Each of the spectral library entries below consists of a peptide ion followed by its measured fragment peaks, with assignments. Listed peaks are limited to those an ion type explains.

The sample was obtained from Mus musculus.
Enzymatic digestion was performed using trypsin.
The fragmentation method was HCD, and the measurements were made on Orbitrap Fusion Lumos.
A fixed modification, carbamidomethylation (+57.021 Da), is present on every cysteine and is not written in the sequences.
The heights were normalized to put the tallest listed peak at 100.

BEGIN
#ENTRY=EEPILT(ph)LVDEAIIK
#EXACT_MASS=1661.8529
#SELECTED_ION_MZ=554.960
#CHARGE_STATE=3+
ProductMz,Relative,ion
147.113,30,y1
183.149,47,int(PI-CO)
211.144,32,int(PI)
231.097,28,a2
241.082,40,b2-H2O
245.077,12,int(DE)
259.093,18,b2
260.197,43,y2
316.114,39,int(DEA)
338.136,11,b3-H2O
415.180,12,int(VDEA)
444.317,20,y4
469.226,13,b4
548.839,29,y10-H3PO4++
573.365,17,y5
653.906,39,y12-H3PO4++
688.389,100,y6
778.432,22,b7-H3PO4
787.453,52,y7
983.570,20,y9-H3PO4
1096.648,25,y10-H3PO4
END
Chance of being right: 0.99

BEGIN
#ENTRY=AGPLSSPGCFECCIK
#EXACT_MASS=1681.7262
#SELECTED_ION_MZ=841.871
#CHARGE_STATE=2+
ProductMz,Relative,ion
147.113,13,y1
226.119,38,b3
298.178,8,int(PLS)
420.227,8,y3
580.258,16,y4
585.742,9,y9++
856.372,7,y6
1073.423,12,y8
1170.476,100,y9
1257.508,30,y10
1344.539,33,y11
END
Chance of being right: 0.99